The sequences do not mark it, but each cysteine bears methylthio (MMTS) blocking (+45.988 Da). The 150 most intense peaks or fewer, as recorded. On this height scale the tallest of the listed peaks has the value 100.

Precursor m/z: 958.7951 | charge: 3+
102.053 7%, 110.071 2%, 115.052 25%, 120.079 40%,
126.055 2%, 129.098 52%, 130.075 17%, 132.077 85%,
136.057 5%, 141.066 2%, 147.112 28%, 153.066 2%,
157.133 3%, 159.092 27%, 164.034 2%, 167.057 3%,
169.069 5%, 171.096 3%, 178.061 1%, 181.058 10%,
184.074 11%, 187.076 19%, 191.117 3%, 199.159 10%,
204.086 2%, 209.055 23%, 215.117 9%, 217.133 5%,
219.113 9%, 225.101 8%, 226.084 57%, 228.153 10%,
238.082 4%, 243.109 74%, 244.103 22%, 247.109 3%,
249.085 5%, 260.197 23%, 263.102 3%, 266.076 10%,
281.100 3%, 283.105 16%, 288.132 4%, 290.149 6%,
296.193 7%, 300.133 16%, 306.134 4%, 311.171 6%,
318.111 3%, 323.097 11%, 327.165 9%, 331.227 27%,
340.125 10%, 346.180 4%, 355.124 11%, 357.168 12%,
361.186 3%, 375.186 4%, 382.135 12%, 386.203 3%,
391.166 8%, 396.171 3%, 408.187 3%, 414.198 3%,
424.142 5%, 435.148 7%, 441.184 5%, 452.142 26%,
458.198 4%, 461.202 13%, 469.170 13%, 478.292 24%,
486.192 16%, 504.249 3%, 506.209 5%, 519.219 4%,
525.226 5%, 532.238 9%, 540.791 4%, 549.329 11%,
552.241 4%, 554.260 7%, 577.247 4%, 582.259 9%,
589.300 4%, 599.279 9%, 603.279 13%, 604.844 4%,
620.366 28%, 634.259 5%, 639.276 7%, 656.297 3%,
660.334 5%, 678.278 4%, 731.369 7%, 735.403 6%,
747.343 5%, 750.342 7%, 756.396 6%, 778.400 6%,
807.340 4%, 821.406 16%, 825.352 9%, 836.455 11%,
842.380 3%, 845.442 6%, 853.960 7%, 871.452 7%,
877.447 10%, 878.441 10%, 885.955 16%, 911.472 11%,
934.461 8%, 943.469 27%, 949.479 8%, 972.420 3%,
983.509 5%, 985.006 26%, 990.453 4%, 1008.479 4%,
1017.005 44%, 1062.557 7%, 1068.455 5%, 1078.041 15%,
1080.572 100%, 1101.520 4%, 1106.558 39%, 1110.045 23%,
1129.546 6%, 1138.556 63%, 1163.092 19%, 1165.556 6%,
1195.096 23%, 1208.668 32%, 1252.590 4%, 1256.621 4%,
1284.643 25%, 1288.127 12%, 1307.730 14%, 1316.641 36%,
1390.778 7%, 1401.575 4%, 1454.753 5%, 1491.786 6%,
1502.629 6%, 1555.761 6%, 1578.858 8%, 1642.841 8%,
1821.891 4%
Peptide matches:
  NQGGELGWFDQSTM[Oxidation]VKPFTDAAFALK [confident]
Chemical formula: C130H192N32O40S | Calculated monoisotopic mass: 2873.3694 Da | Error: -2.1 ppm | Bond coverage: 20 of 25 | Source protein: Putative peptidyl-prolyl cis-trans isomerase Cbf2 (cbf2, Q0PAS1) | Organism: Campylobacter jejuni | Precursor neutral mass: 2873.363 Da | Order not fixed by the main ion series: N1-Q2, G4-E5, A21-A24
Assignments:
  120.079 imm(F)
  147.112 y1
  159.092 imm(W)
  191.117 int(AF-CO)
  215.117 a2
  219.113 int(AF)
  225.101 b2-H2O
  226.084 b2-NH3
  243.109 b2
  247.109 int(M[Oxidation]V)
  260.197 y2
  263.102 int(FD)
  283.105 b3-NH3
  290.149 int(AAF)
  300.133 b3
  340.125 b4-NH3
  361.186 int(AAFA)
  458.198 a5
  461.202 int(PFTD)
  469.170 b5-NH3
  486.192 b5
  532.238 int(PFTDA)
  540.791 y10++
  582.259 b6-NH3
  599.279 b6
  603.279 int(PFTDAA)
  604.844 y11++
  620.366 y6
  639.276 b7-NH3
  656.297 b7
  735.403 y7
  778.400 y14++
  825.352 b8-NH3
  836.455 y8
  842.380 b8
  853.960 y16-CH4SO++
  877.447 y16-NH3++
  885.955 y16++
  911.472 y17-CH4SO++
  934.461 y17-H2O++
  943.469 y17++
  972.420 b9-NH3
  983.509 y9
  985.006 y18-CH4SO++
  1008.479 y18-NH3++
  1017.005 y18++
  1062.557 y10-H2O
  1078.041 y19-CH4SO++
  1080.572 y10
  1101.520 y19-NH3++
  1106.558 y20-CH4SO++
  1110.045 y19++
  1129.546 y20-H2O++
  1138.556 y20++
  1163.092 y21-CH4SO++
  1195.096 y21++
  1208.668 y11
  1284.643 y24-CH4SO++
  1288.127 y23++
  1307.730 y12
  1316.641 y24++
  1390.778 y13-CH4SO
  1454.753 y13
  1578.858 y15-CH4SO
  1642.841 y15

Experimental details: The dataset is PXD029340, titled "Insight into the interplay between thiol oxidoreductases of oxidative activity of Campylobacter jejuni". Source species: Campylobacter jejuni subsp. jejuni 81116. Recorded for this sample: strain: 81116; genome: CP000814; material: cells; extract: periplasmic proteins (osmotic shock, TCA precipitation); medium: BHI with 5% fetal bovine serum; time: 16-18 h; setting: microaerobic, 37 °C. Protein cleavage by trypsin. Measurements were performed with Q Exactive as the instrument.